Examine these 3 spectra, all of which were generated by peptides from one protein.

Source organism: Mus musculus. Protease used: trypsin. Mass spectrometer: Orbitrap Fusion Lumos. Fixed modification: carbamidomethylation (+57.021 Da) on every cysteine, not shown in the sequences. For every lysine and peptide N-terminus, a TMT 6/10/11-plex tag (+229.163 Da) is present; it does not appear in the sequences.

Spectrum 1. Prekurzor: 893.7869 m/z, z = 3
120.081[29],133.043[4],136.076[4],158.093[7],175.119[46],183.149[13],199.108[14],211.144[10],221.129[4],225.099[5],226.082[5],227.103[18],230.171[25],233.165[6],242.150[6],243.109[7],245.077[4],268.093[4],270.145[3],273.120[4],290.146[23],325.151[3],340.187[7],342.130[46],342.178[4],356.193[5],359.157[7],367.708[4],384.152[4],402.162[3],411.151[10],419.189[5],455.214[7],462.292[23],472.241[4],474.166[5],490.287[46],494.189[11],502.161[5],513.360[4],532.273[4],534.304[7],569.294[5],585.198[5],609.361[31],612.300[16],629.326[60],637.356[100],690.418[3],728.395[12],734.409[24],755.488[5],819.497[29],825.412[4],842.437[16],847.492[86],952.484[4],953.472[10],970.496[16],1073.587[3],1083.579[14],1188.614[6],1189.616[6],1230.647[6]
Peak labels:
120.081 → F immonium
133.043 → C(cam) immonium
136.076 → Y immonium
158.093 → y1-NH3
175.119 → y1
183.149 → int. PI-CO
199.108 → int. PE-CO
211.144 → int. PI
227.103 → int. PE
230.171 → cleaved tag
242.150 → int. IQ
243.109 → int. QN
245.077 → int. ED
273.120 → y2-NH3
290.146 → y2
340.187 → int. IPE
342.130 → int. PED
342.178 → int. QNV
356.193 → int. IQN
402.162 → y3-NH3
419.189 → y3
455.214 → int. IPED
462.292 → a2
490.287 → b2
502.161 → int. PEDC
532.273 → y4
609.361 → a3
612.300 → y5-NH3
629.326 → y5
637.356 → b3
728.395 → y6
734.409 → b4
819.497 → a5
825.412 → y7-NH3
842.437 → y7
847.492 → b5
952.484 → y8-H2O
953.472 → y8-NH3
970.496 → y8
1073.587 → b7
1083.579 → y9
1188.614 → b8
1189.616 → b8 iso1
1230.647 → y10
Peptide: PYFPIPEDCTFIQNVPLEDR
Match probability: 0.99
Other contenders: none

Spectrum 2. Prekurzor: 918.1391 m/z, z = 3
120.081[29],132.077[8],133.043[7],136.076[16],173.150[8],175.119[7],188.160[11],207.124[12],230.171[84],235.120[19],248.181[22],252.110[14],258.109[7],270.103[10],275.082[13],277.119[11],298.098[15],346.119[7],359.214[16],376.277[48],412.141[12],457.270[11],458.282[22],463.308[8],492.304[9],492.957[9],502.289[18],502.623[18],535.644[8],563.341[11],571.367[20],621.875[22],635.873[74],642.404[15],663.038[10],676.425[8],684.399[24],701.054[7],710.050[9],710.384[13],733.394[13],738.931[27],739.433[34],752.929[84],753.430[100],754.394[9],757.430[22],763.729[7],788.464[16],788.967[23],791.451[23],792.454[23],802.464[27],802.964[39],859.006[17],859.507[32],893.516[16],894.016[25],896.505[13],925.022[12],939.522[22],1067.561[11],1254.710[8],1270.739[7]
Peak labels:
120.081 → F immonium
133.043 → C(cam) immonium
230.171 → cleaved tag
277.119 → y2-H2O
346.119 → int. NCA
359.214 → b1
412.141 → int. CHN
457.270 → b6²⁺
458.282 → b2
571.367 → b3
635.873 → b9²⁺
642.404 → b4
684.399 → b10²⁺
752.929 → b11²⁺
753.430 → b11²⁺ iso1
757.430 → b5
802.464 → b12²⁺
802.964 → b12²⁺ iso1
859.006 → b13²⁺
859.507 → b13²⁺ iso1
896.505 → b6-NH3
1270.739 → b9
Peptide: EVLADRPLFPHVLCHNCAVEF
Match probability: 0.99
Other contenders: none

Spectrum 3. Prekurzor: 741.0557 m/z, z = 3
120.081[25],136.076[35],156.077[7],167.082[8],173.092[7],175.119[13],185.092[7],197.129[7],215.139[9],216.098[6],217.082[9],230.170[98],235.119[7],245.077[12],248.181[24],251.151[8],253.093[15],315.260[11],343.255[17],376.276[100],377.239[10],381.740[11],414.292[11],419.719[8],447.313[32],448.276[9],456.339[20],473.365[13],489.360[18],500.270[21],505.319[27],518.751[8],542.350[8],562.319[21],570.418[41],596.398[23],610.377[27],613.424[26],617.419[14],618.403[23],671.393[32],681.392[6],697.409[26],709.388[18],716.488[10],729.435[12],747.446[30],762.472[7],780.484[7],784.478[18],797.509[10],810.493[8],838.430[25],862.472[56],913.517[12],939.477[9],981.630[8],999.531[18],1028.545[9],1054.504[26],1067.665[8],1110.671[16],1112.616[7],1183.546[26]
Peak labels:
120.081 → F immonium
136.076 → Y immonium
230.170 → cleaved tag
376.276 → y1
377.239 → b1
447.313 → y2
448.276 → b2
562.319 → b3
610.377 → y3
681.392 → a4
697.409 → y4
709.388 → b4
810.493 → y5
838.430 → b5
939.477 → b6
1054.504 → b7
1183.546 → b8
Peptide: FANFETDEVELSYAK
Match probability: 0.99
Other contenders: none

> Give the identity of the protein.
Heterogeneous nuclear ribonucleoprotein U (Hnrnpu, Q8VEK3).

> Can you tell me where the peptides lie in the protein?
FANFETDEVELSYAK (385-399), EVLADRPLFPHVLCHNCAVEF (413-433), PYFPIPEDCTFIQNVPLEDR (441-460).

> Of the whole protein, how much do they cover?
Sequence coverage is 7% (56 of 800 residues).